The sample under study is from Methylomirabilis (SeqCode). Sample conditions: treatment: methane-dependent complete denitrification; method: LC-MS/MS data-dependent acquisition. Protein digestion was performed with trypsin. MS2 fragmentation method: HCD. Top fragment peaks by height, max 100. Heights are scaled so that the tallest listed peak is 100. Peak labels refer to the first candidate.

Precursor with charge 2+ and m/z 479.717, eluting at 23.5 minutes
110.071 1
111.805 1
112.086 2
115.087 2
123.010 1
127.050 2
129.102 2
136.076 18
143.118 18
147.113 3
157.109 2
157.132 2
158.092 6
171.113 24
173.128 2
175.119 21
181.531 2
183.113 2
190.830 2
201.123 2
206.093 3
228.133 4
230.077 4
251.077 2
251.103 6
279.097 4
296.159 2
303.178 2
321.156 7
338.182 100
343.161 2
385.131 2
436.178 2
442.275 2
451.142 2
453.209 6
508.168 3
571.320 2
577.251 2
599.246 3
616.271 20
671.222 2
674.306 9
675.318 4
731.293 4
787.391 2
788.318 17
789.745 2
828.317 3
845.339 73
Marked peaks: 338.182 -> y2, 845.339 -> y7, 171.113 -> b2, 175.119 -> y1, 616.271 -> y4, 143.118 -> a2, 136.076 -> imm(Y), 788.318 -> y6, 321.156 -> y2-NH3, 158.092 -> y1-NH3, 251.103 -> int DY-CO, 453.209 -> y3, 731.293 -> y5, 279.097 -> int DY, 228.133 -> b3, 230.077 -> int GGD, 828.317 -> y7-NH3, 599.246 -> y4-NH3, 343.161 -> b4, 451.142 -> int GDYD, 436.178 -> y3-NH3, 157.109 -> y1-H2O, 112.086 -> imm(R-NH3)
Assignment: LGGDYDYR (99%)
Mods: none
Calculated mass: 957.4192 Da
Bond coverage: 7 of 7
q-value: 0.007
Precursor neutral mass: 957.419 Da